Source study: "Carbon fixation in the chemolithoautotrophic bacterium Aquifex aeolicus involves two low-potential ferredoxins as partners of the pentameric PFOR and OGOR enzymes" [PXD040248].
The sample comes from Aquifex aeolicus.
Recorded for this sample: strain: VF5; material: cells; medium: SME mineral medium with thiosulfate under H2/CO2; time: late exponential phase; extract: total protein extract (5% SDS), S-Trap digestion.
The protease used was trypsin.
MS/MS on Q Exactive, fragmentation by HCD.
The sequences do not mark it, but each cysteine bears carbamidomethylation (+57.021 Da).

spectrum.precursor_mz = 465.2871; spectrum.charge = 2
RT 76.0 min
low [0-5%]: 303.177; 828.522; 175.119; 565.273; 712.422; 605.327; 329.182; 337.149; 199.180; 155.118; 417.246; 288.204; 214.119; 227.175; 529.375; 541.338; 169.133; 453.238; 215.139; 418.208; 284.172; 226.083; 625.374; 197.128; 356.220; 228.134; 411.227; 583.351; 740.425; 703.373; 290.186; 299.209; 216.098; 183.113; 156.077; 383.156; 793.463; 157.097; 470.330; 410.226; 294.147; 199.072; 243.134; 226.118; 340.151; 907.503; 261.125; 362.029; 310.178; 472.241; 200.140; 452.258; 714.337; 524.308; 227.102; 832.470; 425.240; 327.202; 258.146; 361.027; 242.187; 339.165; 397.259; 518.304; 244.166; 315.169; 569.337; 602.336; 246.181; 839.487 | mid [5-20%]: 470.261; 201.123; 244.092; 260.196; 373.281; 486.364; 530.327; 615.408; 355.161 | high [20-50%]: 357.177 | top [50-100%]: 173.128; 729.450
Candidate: TVNELLIK
Conf.: 99%
Other possibilities: none close
Calculated monoisotopic mass: 928.5593 Da; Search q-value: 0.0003; Protein match: Probable inorganic carbon transporter subunit DabA (dabA, O67026); Position in protein: 168-175; Species: Aquifex aeolicus; Stretches of unproven order: I7-K8
Annotated peaks: y2 +IK = 260.20; y3 +L = 373.28; y4 +L = 486.36; y5 +E = 615.41; y6 +N = 729.45; y7 +V = 828.52; b2 +TV = 201.12; b3 +N = 315.17; y2-H2O = 242.19; y6-NH3 = 712.42; y6-H2O++ = 356.22; b2-H2O = 183.11; a2 = 173.13; internal LL-CO = 199.18; internal VN = 214.12; internal EL-CO = 215.14; internal NE-CO = 216.10; internal NE-H2O = 226.08; internal LL = 227.18; internal EL = 243.13; internal NE = 244.09; internal NEL-H2O = 339.17; internal NEL = 357.18; internal NELL = 470.26
Likely interfering peptide: KDEVNQLFDGAR, 3+, precursor 464.57. Ions: y1 = 175.12; y3 = 303.18; b4 = 472.24; y5 = 565.27; b6 = 714.34